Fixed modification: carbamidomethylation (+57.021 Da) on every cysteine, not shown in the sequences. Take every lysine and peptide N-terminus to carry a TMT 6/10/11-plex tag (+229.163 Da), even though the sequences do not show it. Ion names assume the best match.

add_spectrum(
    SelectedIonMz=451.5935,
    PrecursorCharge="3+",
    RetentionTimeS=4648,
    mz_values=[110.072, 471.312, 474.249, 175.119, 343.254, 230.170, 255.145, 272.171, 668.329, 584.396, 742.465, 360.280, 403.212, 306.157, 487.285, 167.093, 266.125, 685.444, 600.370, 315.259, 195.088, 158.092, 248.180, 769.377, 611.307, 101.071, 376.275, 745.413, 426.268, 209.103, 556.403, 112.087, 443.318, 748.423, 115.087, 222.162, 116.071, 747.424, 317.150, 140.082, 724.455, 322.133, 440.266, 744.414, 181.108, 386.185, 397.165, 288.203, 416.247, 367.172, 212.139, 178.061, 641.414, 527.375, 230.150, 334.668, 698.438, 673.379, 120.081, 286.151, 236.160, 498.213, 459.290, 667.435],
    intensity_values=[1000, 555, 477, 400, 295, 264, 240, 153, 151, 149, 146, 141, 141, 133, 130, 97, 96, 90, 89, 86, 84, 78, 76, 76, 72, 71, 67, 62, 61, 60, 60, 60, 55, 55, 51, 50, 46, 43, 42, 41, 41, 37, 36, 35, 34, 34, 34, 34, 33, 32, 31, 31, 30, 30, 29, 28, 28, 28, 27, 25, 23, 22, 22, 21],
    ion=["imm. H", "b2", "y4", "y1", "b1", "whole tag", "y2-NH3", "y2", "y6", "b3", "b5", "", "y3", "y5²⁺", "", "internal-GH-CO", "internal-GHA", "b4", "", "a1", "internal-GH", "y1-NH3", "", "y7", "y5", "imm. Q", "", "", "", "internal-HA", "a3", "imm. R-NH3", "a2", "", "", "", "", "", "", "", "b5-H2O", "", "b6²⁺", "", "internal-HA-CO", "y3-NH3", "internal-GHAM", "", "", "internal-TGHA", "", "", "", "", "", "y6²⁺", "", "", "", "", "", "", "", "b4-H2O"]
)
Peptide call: LQLTGHAMPR
Estimated probability: 99%
Formula: C56[13C]4H102N17[15N]O15S; Monoisotopic mass: 1351.7597 Da; Precursor mass error: -0.8 ppm; Intensity explained: 79%; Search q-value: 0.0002; Protein match: Stromal interaction molecule 1 (Stim1, P70302); Species: Mus musculus; Precursor neutral mass: 1351.759 Da

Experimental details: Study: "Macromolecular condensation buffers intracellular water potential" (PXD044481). The sample is from Mus musculus. The sample: material: primary lung fibroblasts; tmt channels: control, hypoosmotic, hyperosmotic, low temperature, high temperature (duplicates) mixed in one run. Proteins were cut into peptides with trypsin. The measurements used Q Exactive as the mass spectrometer and HCD for fragmentation.